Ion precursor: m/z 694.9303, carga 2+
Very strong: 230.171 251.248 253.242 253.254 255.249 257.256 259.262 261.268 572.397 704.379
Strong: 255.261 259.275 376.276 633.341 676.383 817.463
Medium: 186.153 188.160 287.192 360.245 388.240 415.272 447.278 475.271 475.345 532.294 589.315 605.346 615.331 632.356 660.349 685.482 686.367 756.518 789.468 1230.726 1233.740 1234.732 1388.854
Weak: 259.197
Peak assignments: {"y1": 376.28, "y2": 475.35, "y3": 572.40, "y4": 685.48, "y5": 756.52, "b1": 287.19, "b2": 388.24, "b3": 475.27, "b4": 532.29, "b5": 633.34, "b6": 704.38, "b7": 817.46, "b5-H2O": 615.33, "b6-H2O": 686.37, "a1": 259.20, "a2": 360.25, "a3": 447.28, "a5": 605.35, "a6": 676.38, "a7": 789.47, "prec": 1388.85, "intact tag": 230.17}
Rank 1: [TMT6plex]-GTSGTALPVK[TMT6plex]
Match probability: 0.99
Theoretical neutral mass: 1387.8441 Da; Error: +1.4 ppm; Bonds covered: 9 of 9; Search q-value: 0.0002; Residues the ladder does not order: none

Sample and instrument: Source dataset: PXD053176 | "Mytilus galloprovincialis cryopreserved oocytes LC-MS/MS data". Species of origin: Mytilus galloprovincialis. Experimental condition: material: oocytes; multiplexed conditions: seawater control, DMSO 1.5 M, ethylene glycol 1.5 M, each cryoprotectant with flash freezing or monitored slow freezing; fraction: 6. Protein cleavage by trypsin. Data were collected on LTQ Orbitrap Elite.